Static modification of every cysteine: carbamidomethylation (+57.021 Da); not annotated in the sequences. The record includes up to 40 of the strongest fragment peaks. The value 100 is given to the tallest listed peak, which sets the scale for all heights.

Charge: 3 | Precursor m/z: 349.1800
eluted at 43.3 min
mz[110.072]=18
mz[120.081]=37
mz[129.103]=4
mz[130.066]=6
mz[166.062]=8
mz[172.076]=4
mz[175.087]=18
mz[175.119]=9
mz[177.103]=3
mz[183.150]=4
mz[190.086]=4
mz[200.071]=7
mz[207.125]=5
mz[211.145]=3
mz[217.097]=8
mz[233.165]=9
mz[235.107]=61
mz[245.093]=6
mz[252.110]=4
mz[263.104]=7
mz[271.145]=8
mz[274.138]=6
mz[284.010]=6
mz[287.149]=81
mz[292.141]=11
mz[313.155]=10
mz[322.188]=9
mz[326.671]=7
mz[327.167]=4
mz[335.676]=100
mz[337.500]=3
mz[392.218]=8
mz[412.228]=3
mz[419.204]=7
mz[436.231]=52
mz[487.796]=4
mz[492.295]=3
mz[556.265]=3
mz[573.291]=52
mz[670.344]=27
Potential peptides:
#1 N(+0.98)FLPHNFR [99%]
Mods: deamidation on N1
Monoisotopic mass: 1044.5141 Da
Explained intensity: 78%
From protein: Disintegrin and metalloproteinase domain-containing protein 2 (ADAM2, Q99965)
Protein positions: 64-71
Observed mass: 1044.518 Da
Identified fragments: 175.119 [y1], 322.188 [y2], 436.231 [y3], 573.291 [y4], 287.149 [y4 2+], 670.344 [y5], 335.676 [y5 2+], 392.218 [y6 2+], 263.104 [b2], 419.204 [y3-NH3], 556.265 [y4-NH3], 245.093 [b2-H2O], 235.107 [a2], 183.150 [internal LP-CO], 211.145 [internal LP], 252.110 [internal HN], 110.072 [immonium H], 120.081 [immonium F]

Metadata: Sample species: Homo sapiens. Proteins were digested with trypsin. Fragmentation used: HCD.